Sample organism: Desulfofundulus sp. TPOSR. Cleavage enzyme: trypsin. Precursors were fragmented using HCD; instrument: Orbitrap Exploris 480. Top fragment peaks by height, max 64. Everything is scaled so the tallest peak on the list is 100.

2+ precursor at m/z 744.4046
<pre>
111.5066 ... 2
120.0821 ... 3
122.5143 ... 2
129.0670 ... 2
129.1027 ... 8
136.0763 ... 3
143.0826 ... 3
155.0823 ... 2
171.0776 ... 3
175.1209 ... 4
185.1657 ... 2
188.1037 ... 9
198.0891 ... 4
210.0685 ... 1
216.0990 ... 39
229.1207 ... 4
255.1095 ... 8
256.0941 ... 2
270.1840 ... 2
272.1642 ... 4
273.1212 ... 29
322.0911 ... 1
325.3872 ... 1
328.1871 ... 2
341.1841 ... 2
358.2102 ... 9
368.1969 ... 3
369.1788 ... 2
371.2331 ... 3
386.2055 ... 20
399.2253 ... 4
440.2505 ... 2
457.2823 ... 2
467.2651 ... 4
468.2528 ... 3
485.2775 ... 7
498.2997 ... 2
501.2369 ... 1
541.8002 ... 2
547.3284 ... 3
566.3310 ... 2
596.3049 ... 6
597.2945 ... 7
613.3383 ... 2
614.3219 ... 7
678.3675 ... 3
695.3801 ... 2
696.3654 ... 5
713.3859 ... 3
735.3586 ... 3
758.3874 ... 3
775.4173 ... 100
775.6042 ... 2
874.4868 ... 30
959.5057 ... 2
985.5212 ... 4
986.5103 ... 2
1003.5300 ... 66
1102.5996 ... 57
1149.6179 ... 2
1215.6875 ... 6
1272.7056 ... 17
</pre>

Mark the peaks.
y(1)+ 175.1209; y(5)+ 547.3284; y(6)+ 678.3675; y(7)+ 775.4173; y(8)+ 874.4868; y(9)+ 1003.5300; y(10)+ 1102.5996; y(11)+ 1215.6875; y(12)+ 1272.7056; b(2)+ 216.0990; b(3)+ 273.1212; b(4)+ 386.2055; b(5)+ 485.2775; b(6)+ 614.3219; b(7)+ 713.3859; y(7)-NH3+ 758.3874; y(9)-H2O+ 985.5212; y(9)-NH3+ 986.5103; b(2)-H2O+ 198.0891; b(3)-H2O+ 255.1095; b(3)-NH3+ 256.0941; b(4)-H2O+ 368.1969; b(4)-NH3+ 369.1788; b(5)-H2O+ 467.2651; b(5)-NH3+ 468.2528; b(6)-H2O+ 596.3049; b(6)-NH3+ 597.2945; b(7)-H2O+ 695.3801; b(7)-NH3+ 696.3654; a(2)+ 188.1037; a(4)+ 358.2102; a(5)+ 457.2823; int VE 229.1207; int GLV 270.1840; int TGL 272.1642; int VEV 328.1871; int TGLV 371.2331; int GLVE 399.2253

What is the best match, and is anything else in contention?
NTGLVEVPMGTTLR
Posterior probability: 0.99

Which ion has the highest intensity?
The ion at m/z 775.4173 is y(7)+, corresponding to the last 7 residues (PMGTTLR), charge 1+.

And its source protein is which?
NAD(P)-dependent iron-only hydrogenase diaphorase component flavoprotein (SAMN02745219_01251, A0A1M6EML6, Desulfofundulus thermosubterraneus), residues 362 to 375 (shared; other genes: 1).

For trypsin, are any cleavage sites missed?
Zero.

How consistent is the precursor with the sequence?
The theoretical value, m/z 744.3980, yields a relative error of +8.9 ppm.